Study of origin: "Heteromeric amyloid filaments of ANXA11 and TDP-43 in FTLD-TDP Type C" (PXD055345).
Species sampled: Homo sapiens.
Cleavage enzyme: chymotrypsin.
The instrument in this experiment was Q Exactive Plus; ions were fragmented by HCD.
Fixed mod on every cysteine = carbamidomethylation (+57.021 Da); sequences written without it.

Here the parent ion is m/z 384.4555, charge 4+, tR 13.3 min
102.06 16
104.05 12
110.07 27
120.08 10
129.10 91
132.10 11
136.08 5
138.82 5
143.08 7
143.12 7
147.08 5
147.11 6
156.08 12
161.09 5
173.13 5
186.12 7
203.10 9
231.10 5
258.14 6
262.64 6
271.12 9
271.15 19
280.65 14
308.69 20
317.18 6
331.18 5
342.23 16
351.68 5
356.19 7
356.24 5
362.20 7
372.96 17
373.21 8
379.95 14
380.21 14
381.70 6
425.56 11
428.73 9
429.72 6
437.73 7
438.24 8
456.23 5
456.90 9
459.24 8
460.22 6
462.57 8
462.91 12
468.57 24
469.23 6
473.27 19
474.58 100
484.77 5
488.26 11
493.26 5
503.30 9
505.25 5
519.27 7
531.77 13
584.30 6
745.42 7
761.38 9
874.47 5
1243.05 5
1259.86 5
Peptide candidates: {"MRGKSTEEARKEL": 0.99}
Molecular formula: C62H111N21O22S; Theoretical neutral mass: 1533.7933 Da; Cleavages seen: 7 of 12; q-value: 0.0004; Precursor neutral mass: 1533.793 Da
Explained peaks:
y1: 132.10
y5^2+: 308.69
y6: 745.42
y6^2+: 373.21
y7: 874.47
y7^2+: 437.73
y8^2+: 488.26
y9^2+: 531.77
b4: 473.27
b5^2+: 280.65
b6^2+: 331.18
b8^2+: 460.22
b11^3+: 425.56
b12^3+: 468.57
y7-H2O^2+: 428.73
b2-NH3: 271.12
b4-NH3: 456.23
a3: 317.18
prec-H2O^4+: 379.95
int(RGK): 342.23
int(ARK): 356.24
immonium E: 102.06
immonium M: 104.05
prec-H2O^4+ iso1: 380.21